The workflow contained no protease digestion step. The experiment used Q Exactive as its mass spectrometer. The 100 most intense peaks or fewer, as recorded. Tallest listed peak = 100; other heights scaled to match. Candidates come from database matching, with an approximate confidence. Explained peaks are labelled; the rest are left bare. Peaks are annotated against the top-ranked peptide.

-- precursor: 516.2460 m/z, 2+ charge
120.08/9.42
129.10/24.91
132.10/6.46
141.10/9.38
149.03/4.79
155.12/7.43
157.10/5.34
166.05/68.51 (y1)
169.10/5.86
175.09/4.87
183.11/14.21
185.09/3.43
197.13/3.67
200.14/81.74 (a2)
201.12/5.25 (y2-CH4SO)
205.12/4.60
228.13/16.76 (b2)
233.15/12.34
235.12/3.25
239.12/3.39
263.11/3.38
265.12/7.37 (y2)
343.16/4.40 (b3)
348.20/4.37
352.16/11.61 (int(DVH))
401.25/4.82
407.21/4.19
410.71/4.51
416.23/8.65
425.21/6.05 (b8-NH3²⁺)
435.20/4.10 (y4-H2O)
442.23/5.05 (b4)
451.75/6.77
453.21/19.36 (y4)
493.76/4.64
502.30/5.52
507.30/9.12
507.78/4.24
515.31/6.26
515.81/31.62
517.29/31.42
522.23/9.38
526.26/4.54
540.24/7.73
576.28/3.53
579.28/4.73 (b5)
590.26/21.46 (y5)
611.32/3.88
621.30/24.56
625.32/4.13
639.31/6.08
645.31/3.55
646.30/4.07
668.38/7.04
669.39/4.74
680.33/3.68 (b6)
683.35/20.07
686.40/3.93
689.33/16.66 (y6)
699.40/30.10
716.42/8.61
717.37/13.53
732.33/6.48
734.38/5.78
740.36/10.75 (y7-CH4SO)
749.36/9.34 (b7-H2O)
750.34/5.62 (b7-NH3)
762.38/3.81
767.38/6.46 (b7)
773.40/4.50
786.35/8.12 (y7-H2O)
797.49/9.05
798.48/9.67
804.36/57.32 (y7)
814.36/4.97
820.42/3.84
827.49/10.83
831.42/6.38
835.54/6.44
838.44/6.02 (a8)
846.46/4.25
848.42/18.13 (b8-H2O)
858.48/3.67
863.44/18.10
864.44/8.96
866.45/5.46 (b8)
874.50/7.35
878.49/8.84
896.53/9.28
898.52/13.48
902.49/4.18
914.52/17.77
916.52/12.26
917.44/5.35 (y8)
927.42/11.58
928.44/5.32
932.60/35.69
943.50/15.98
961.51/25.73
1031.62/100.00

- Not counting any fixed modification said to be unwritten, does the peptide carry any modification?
  Yes (oxidation on M9).

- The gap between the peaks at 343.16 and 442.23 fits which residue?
  Observed 99.07, residue mass 99.07, matched to valine (V).

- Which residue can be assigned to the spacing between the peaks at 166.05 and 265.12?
  Here the gap is 99.07, a match for valine (V) with its residue mass of 99.07.

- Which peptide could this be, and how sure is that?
  NLDVHTSVM(ox) (confident)

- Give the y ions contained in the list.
  y1, y2, y4, y5, y6, y7 and y8.